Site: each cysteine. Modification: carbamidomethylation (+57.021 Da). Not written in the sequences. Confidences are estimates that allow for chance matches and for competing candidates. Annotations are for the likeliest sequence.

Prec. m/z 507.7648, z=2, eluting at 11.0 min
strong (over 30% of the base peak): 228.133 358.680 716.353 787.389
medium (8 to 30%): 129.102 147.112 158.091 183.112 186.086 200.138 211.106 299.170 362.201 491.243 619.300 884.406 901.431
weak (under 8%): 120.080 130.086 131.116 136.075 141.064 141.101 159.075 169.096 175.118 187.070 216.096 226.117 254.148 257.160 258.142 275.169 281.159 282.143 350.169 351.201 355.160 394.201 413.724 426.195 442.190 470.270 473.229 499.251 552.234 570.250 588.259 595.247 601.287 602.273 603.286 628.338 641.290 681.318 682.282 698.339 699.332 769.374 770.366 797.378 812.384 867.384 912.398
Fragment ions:
- y1 +K, 147.11
- y2 +Q, 275.17
- y3 +S, 362.20
- y4 +E, 491.24
- y5 +Q, 619.30
- y6 +P, 716.35
- y6^2+, 358.68
- y7 +A, 787.39
- y7^2+, 394.20
- y8 +N, 901.43
- b2 +LN, 228.13
- b3 +A, 299.17
- y1-H2O, 129.10
- y1-NH3, 130.09
- y2-H2O, 257.16
- y2-NH3, 258.14
- y4-H2O, 473.23
- y5-H2O, 601.29
- y5-NH3, 602.27
- y6-H2O, 698.34
- y6-NH3, 699.33
- y6-NH3^2+, 350.17
- y7-H2O, 769.37
- y7-NH3, 770.37
- y8-NH3, 884.41
- b2-NH3, 211.11
- b3-H2O, 281.16
- b3-NH3, 282.14
- a2, 200.14
- prec-NH3^2+, 499.25
- int(AP-CO), 141.10
- int(NA-CO), 158.09
- int(AP), 169.10
- int(NA), 186.09
- int(SQ), 216.10
- int(PQ), 226.12
- int(PQE), 355.16
- int(APQE), 426.20
- int(PQES), 442.19
- int(PQESQ), 570.25
Top candidate: LNAPQESQK [firm, 99%]
Modifications: none | Formula: C42H71N13O16 | Monoisotopic mass: 1013.5142 Da | Protein match: NUP160 middle TPR domain-containing protein (npp-6, Q8T8M4) | Location: 546-554 | Order not fixed by the main ion series: none

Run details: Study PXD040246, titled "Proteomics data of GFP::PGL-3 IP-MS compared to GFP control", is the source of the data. This one is from Caenorhabditis elegans. Experimental condition: material: embryos; treatment: heat stress (26 °C); extract: GFP-Trap immunoprecipitation. Cleavage enzyme: trypsin. For these measurements the instrument was Orbitrap Exploris 480 and fragmentation was done by HCD.